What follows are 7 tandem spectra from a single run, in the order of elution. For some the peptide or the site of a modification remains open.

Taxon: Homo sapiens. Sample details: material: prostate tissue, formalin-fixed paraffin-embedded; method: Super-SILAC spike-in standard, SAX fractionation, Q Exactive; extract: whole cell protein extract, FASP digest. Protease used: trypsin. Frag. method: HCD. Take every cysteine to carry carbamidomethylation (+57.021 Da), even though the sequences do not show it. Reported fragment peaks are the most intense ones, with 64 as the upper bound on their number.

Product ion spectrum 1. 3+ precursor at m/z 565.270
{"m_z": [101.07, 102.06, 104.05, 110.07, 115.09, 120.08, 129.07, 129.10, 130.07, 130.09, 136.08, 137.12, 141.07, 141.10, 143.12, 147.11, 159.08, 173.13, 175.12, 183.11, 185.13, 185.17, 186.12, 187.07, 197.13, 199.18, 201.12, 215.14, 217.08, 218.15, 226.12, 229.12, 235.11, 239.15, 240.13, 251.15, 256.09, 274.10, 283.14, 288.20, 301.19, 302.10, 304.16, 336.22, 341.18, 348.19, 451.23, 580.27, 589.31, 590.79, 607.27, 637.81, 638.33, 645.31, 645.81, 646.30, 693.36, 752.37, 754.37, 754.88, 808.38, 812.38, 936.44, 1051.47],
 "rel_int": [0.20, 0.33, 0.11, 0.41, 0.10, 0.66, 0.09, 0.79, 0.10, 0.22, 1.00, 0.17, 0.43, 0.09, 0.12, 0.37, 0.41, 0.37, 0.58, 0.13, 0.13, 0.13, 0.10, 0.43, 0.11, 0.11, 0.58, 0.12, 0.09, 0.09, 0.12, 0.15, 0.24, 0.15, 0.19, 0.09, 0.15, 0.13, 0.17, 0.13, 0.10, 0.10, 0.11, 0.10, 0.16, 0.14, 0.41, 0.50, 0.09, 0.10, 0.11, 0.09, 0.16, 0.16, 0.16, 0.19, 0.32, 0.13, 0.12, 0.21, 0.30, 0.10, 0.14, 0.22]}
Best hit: ADSLQKN(deam)QDLEFER - 0.90
Molecular formula: C71H112N20O28; Cleavages seen: 10 of 13
Marked peaks: y1 175.12, y2 304.16, y3 451.23, y3^2 226.12, y4 580.27, y5 693.36, y6 808.38, y7 936.44, y8 1051.47, y12^2 754.37, b2 187.07, b3 274.10, y10-18^2 645.31, b3-18 256.09, a2 159.08, imm. Q 101.07, imm. E 102.06, imm. F 120.08, y10-18^2+i 645.81, y12^2+i 754.88

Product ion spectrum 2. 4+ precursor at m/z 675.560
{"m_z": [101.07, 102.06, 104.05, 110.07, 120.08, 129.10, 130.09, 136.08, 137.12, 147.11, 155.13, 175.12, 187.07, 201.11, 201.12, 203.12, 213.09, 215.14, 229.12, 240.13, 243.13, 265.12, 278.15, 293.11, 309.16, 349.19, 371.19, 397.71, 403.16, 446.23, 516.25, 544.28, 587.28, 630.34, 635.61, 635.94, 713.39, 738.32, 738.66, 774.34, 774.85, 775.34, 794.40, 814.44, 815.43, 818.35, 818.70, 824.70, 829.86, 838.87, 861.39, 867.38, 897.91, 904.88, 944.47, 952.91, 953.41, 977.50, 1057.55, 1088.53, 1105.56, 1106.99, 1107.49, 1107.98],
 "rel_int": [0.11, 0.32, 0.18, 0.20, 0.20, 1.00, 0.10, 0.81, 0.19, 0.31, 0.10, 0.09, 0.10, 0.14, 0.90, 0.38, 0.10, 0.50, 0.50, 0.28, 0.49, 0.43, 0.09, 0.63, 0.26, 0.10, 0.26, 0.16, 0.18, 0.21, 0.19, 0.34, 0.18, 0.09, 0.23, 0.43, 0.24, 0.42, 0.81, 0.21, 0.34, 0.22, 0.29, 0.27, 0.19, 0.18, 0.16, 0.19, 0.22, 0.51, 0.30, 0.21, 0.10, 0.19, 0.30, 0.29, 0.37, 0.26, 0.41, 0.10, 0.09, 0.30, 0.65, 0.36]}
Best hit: VEEKPPNPMEGMTEEQKEHEAMK isolated at M+1 - 0.90
Molecular formula: C112H180N30O41S3; Cleavages seen: 9 of 22
Marked peaks: y1 147.11, y2 278.15, y3 349.19, y13^2 774.34, y14^2 838.87, y16^2 952.91, y16^3 635.61, y19^2 1106.99, y19^3 738.32, b2 229.12, b7 794.40, b7^2 397.71, b8^2 446.23, y1-18 129.10, y1-17 130.09, y14-18^2 829.86, b16-18^2 904.88, a2 201.12, internal-PPN 309.16, imm. Q 101.07, imm. E 102.06, imm. M 104.05, imm. H 110.07, y16^3+i 635.94, y19^3+i 738.66, y13^2+i 774.85, y16^2+i 953.41, y19^2+i 1107.49

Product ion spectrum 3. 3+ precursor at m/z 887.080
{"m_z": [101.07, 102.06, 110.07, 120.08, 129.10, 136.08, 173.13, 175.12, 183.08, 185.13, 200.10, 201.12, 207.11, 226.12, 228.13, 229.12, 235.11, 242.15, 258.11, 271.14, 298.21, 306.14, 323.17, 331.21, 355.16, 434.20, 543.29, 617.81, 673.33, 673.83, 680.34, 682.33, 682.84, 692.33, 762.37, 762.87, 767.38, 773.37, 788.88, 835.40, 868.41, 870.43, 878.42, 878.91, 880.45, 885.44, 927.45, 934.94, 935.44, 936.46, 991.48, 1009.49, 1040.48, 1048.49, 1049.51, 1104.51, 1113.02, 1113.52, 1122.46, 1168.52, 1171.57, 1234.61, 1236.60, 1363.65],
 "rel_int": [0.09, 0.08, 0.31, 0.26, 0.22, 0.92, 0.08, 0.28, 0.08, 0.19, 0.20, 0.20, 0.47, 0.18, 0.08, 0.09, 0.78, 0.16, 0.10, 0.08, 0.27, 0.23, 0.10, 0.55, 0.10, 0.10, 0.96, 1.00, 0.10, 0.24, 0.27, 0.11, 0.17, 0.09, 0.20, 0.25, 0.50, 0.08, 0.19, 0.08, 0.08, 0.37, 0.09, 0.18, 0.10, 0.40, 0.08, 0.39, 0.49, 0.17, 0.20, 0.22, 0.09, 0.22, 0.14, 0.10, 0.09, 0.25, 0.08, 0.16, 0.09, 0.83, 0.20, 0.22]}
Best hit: YAAQENLEYNVEPQEISHPDVGR isolated at M+1 - 0.45 / YAAQEN(deam)LEYNVEPQEISHPDVGR - 0.35 / YAAQ(deam)ENLEYNVEPQEISHPDVGR - 0.05
Marked peaks (top candidate): y1 175.12, y3 331.21, y5 543.29, y6 680.34, y7 767.38, y8 880.45, y9 1009.49, y11 1234.61, y11^2 617.81, y12 1363.65, y12^2 682.33, y14^2 788.88, y15^2 870.43, y16^2 934.94, y17^2 991.48, y18^2 1048.49, y19^2 1113.02, b2 235.11, b3 306.14, b4 434.20, y12-18^2 673.33, y12-17^2 673.83, y19-17^2 1104.51, y20-17^2 1168.52, a2 207.11, internal-IS-28 173.13, internal-AQ 200.10, internal-IS 201.12, internal-PQ 226.12, internal-NL 228.13, internal-VE 229.12, internal-QE 258.11, internal-AAQ 271.14, internal-EPQ 355.16, internal-PQEISH 692.33, imm. Q 101.07, imm. E 102.06, imm. H 110.07, imm. Y 136.08, y12^2+i 682.84, y16^2+i 935.44, y19^2+i 1113.52

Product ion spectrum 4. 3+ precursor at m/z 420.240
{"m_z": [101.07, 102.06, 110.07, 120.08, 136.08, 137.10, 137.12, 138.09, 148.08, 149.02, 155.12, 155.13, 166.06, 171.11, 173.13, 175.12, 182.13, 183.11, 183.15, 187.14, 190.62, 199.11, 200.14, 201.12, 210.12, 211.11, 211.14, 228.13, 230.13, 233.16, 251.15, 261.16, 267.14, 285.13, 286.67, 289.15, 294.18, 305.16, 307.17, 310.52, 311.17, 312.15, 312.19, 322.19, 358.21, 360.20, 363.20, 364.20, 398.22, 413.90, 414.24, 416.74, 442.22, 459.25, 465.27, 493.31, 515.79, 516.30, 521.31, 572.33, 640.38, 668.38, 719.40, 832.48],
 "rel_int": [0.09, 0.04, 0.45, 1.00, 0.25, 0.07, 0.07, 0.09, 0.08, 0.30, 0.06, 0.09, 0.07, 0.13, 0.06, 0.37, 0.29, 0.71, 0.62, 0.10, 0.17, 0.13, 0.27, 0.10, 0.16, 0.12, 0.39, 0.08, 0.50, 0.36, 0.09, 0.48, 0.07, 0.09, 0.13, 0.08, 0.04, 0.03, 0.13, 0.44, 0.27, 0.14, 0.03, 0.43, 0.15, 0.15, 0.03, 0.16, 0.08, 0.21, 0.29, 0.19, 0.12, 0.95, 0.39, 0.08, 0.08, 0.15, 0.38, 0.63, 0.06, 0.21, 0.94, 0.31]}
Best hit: QVTPLFIHFR isolated at M+1 - 0.90
Molecular formula: C61H92N16O13; Cleavages seen: 8 of 9
Marked peaks: y1 175.12, y2 322.19, y3 459.25, y3^2 230.13, y4 572.33, y4^2 286.67, y5 719.40, y5^2 360.20, y6 832.48, y6^2 416.74, y7^2 465.27, y7^3 310.52, y8^2 515.79, b2 228.13, y2-17 305.16, y3-17 442.22, b2-18 210.12, b2-17 211.11, b3-18 311.17, b5-18 521.31, b6-18 668.38, a1 101.07, a2 200.14, parent-18^3 413.90, internal-TP-28 171.11, internal-VT-28 173.13, internal-VT-18 183.11, internal-PL-28 183.15, internal-TP 199.11, internal-VT 201.12, internal-PL 211.14, internal-LF-28 233.16, internal-IH 251.15, internal-LF 261.16, internal-HF 285.13, internal-TPL-18 294.18, internal-TPL 312.19, internal-PLF 358.21, internal-FIH 398.22, imm. H 110.07, imm. F 120.08, parent-18^3+i 414.24, y8^2+i 516.30

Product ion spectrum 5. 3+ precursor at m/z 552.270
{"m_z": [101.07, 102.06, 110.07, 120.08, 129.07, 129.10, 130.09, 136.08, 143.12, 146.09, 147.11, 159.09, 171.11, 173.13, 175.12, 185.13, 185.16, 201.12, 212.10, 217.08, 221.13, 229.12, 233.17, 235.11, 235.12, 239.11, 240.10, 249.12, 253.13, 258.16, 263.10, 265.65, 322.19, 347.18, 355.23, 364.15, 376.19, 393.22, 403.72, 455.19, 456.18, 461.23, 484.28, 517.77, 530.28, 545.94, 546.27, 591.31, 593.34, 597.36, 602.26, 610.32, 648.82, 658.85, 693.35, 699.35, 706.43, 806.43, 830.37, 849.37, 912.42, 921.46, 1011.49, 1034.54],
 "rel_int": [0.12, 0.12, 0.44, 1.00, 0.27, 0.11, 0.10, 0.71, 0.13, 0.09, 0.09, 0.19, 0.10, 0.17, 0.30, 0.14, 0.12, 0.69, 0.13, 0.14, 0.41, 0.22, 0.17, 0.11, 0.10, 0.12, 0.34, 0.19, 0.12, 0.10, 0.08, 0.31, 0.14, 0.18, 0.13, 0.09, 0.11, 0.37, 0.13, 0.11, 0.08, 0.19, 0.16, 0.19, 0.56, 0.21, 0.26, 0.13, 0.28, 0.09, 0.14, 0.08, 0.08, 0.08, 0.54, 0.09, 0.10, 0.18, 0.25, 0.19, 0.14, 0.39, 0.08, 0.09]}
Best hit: QQTDFLDIYHAFR isolated at M+1 - 0.90
Molecular formula: C76H108N20O22; Cleavages seen: 11 of 12
Marked peaks: y1 175.12, y2 322.19, y3 393.22, y4 530.28, y4^2 265.65, y5 693.35, y5^2 347.18, y6 806.43, y6^2 403.72, y7 921.46, y7^2 461.23, y8 1034.54, y8^2 517.77, y9^2 591.31, y10^2 648.82, y11^2 699.35, b2-18 239.11, b2-17 240.10, b4-18 455.19, b4-17 456.18, b5-18 602.26, b7-18 830.37, a1 101.07, parent-18^3 545.94, parent-17^3 546.27, internal-LD-28 201.12, internal-TD 217.08, internal-LD 229.12, internal-DF-28 235.11, internal-DF 263.10, internal-TDF 364.15, internal-DFL 376.19, imm. H 110.07, imm. F 120.08, imm. Y 136.08

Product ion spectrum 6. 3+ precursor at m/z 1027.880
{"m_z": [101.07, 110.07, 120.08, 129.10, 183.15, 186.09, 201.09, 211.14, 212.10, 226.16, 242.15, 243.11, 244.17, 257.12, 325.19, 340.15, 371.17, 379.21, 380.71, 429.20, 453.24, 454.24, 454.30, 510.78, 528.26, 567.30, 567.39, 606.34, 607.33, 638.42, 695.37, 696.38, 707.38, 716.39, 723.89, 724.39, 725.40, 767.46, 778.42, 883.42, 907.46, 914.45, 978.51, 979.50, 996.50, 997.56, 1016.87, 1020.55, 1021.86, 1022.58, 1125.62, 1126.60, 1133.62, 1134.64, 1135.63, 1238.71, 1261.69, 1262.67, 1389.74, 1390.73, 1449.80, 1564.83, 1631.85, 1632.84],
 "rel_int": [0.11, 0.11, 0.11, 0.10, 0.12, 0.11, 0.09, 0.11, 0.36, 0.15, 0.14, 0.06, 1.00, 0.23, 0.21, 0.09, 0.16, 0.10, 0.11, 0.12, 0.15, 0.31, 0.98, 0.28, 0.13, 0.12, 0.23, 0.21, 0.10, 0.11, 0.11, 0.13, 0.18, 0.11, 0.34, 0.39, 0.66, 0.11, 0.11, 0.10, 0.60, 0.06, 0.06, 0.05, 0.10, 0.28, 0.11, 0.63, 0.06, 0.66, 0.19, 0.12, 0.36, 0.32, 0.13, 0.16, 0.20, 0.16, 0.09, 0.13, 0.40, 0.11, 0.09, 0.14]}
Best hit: HGLANLTAELLQQGAN(deam)PNLQTEEALPLPK - 0.80 / HGLANLTAELLQQGANPNLQTEEALPLPK isolated at M+1 - 0.15
Marked peaks (top candidate): y2 244.17, y4 454.30, y5 567.39, y6 638.42, y7 767.46, y9 997.56, y10 1125.62, y11 1238.71, y13 1449.80, y13^2 725.40, y14 1564.83, b4 379.21, b6 606.34, b7 707.38, b8 778.42, b9 907.46, b9^2 454.24, b10 1020.55, b10^2 510.78, b11 1133.62, b12 1261.69, b13 1389.74, b13^2 695.37, b14^2 723.89, b16 1632.84, y1-18 129.10, y2-18 226.16, y13-18^2 716.39, b8-18^2 380.71, parent-18^3 1021.86, internal-LP-28 183.15, internal-AN 186.09, internal-AE 201.09, internal-LP 211.14, internal-PN 212.10, internal-QQ 257.12, internal-PNL 325.19, internal-PNLQ 453.24, imm. Q 101.07, imm. H 110.07, b14^2+i 724.39, b13+i 1390.73

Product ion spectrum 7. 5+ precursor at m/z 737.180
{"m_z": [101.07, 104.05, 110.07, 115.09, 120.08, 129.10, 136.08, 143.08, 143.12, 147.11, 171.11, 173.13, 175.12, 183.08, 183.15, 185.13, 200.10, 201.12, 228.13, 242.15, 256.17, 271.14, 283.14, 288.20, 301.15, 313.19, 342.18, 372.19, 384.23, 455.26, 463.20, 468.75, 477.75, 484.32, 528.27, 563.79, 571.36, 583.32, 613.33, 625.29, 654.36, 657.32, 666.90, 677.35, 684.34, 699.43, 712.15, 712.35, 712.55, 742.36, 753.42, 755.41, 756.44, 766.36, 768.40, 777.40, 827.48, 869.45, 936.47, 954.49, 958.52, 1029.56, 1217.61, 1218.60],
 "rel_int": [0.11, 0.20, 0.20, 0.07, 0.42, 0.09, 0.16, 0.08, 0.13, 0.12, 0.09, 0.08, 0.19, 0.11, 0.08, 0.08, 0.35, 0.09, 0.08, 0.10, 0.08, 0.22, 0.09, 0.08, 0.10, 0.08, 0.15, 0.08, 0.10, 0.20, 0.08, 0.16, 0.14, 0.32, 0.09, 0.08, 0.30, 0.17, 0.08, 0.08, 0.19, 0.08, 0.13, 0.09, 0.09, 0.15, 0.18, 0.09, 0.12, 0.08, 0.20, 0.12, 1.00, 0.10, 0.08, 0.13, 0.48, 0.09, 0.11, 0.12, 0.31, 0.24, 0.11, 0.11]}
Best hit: AQAALQAVNSVQSGN(deam)LALAASAAAVDAGMAMAGQSPVLR - 0.40 / AQAALQAVNSVQ(deam)SGNLALAASAAAVDAGMAMAGQSPVLR - 0.35 / AQAALQAVNSVQSGNLALAASAAAVDAGMAMAGQSPVLR isolated at M+1 - 0.10
Marked peaks (top candidate): y1 175.12, y2 288.20, y4 484.32, y5 571.36, y7 756.44, y8 827.48, y9 958.52, y10 1029.56, y12 1217.61, b2 200.10, b3 271.14, b4 342.18, b5 455.26, b6 583.32, b7 654.36, b8 753.42, b10 954.49, b2-17 183.08, internal-AA-28 115.09, internal-AA 143.08, internal-AV-28 143.12, internal-AV 171.11, internal-AL 185.13, internal-VQ 228.13, internal-LQ 242.15, internal-AAL 256.17, internal-VNS-18 283.14, internal-VNS 301.15, internal-ALQ 313.19, internal-AVNS 372.19, internal-QAAL 384.23, imm. Q 101.07, imm. M 104.05